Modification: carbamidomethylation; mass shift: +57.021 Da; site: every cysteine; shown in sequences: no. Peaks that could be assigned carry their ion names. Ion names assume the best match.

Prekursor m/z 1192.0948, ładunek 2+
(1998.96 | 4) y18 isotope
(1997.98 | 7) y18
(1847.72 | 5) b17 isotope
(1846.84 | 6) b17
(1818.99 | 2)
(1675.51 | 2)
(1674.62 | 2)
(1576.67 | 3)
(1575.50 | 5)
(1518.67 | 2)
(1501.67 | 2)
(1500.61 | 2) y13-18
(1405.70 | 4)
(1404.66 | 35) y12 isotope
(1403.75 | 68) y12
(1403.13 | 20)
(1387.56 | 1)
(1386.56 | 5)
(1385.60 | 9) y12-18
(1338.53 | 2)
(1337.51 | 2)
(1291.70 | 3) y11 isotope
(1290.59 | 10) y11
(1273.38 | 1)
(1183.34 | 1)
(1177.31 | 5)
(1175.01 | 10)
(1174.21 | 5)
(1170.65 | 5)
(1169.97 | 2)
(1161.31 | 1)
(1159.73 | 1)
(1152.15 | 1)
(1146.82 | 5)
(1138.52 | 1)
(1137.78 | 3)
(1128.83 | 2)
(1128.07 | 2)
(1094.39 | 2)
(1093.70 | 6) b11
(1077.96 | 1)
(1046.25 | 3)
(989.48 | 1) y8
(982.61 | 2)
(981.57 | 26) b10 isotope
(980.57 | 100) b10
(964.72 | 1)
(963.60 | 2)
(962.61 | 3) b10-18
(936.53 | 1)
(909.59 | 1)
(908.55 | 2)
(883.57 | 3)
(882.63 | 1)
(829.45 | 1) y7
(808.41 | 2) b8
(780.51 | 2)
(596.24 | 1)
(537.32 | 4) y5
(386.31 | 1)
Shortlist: {"GATRPLLVGDLPFGCYESSSTR": "confident"}
Molecular formula: C103H163N29O34S | Precursor error: +4.7 ppm | Bonds covered: 7 of 21 | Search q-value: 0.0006 | Neutral mass: 2382.175 Da

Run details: The specimen is from Oryza sativa. Conditions of this sample: material: undifferentiated cultured cells; extract: tryptic digest; fraction: IEF fraction 4. The peptides come from proteins digested with trypsin. The experiment used LTQ Orbitrap as its mass spectrometer. MS2 resolution: low (0.5 m/z tolerance).